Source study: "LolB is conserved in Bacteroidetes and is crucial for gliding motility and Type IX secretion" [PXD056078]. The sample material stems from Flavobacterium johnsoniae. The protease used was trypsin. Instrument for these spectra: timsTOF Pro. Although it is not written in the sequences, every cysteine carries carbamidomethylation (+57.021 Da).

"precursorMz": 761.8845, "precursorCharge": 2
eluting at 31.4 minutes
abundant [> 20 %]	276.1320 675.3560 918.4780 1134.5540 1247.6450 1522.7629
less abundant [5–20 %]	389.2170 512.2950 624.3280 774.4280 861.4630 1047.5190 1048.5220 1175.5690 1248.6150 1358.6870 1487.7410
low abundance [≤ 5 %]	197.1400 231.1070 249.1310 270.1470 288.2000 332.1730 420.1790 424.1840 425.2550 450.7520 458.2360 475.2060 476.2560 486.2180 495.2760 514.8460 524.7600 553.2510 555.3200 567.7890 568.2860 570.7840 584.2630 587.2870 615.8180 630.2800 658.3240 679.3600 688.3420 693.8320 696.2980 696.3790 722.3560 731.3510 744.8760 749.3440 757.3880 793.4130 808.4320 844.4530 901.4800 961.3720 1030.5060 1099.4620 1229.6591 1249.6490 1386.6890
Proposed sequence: FQISEGSVYSHIR
Est. probability: 99%
Modified residues: none
Monoisotopic mass: 1521.7576 Da
Error: -2.1 ppm
Intensity explained: 78%
Species: Flavobacterium johnsoniae
Order not shown by the fragments: I12-R13
Annotation:
- 288.2000: y2
- 425.2550: y3
- 512.2950: y4
- 675.3560: y5
- 774.4280: y6
- 861.4630: y7
- 918.4780: y8
- 1047.5190: y9
- 1134.5540: y10
- 567.7890: y10 2+
- 1247.6450: y11
- 624.3280: y11 2+
- 688.3420: y12 2+
- 276.1320: b2
- 389.2170: b3
- 476.2560: b4
- 749.3440: b7
- 495.2760: y4-NH3
- 658.3240: y5-NH3
- 757.3880: y6-NH3
- 1030.5060: y9-NH3
- 615.8180: y11-NH3 2+
- 1358.6870: y12-NH3
- 679.3600: y12-H2O 2+
- 458.2360: b4-H2O
- 587.2870: b5-H2O
- 1522.7629: precursor
- 1048.5220: y9 M+1